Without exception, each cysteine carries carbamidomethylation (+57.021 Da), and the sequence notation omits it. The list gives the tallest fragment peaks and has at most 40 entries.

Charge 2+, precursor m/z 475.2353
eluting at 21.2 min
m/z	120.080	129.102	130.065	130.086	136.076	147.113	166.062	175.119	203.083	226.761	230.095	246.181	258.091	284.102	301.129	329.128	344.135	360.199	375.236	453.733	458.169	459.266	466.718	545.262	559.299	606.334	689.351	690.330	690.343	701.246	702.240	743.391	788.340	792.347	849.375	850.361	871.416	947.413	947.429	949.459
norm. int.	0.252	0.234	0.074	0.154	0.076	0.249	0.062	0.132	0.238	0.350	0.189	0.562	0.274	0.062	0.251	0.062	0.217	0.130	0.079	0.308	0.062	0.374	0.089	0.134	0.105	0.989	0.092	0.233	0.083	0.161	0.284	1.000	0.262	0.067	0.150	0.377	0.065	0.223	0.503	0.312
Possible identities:
1. (+43.01)-YHFVANR: probable
Calculated mass: 948.4566 Da | Share of listed intensity explained: 38% | Bonds covered: 5 of 6 | Observed mass: 948.456 Da
Peaks accounted for:
y6: 743.391
y5: 606.334
y4: 459.266
precursor: 949.459
imm(F): 120.080
b2: 344.135
y1: 175.119
y3: 360.199
precursor-NH3++: 466.718
imm(Y): 136.076

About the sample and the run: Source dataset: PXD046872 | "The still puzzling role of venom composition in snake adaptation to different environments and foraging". Venoms from five sympatric pit viper species (Bothrocophias hyoprora, Bothrops taeniatus, Bothrops bilineatus smaragdinus, Bothrops brazili, Bothrops atrox) collected in the wild in the Amazon rainforest were compared. The aim was to see whether venom composition relates to arboreal versus terrestrial habitat or to species dispersal. Venom gland transcriptomes served as the database for shotgun proteomics of venoms pooled per species, each injected three times. Cleavage enzyme: trypsin. Data acquired on Orbitrap Exploris 480.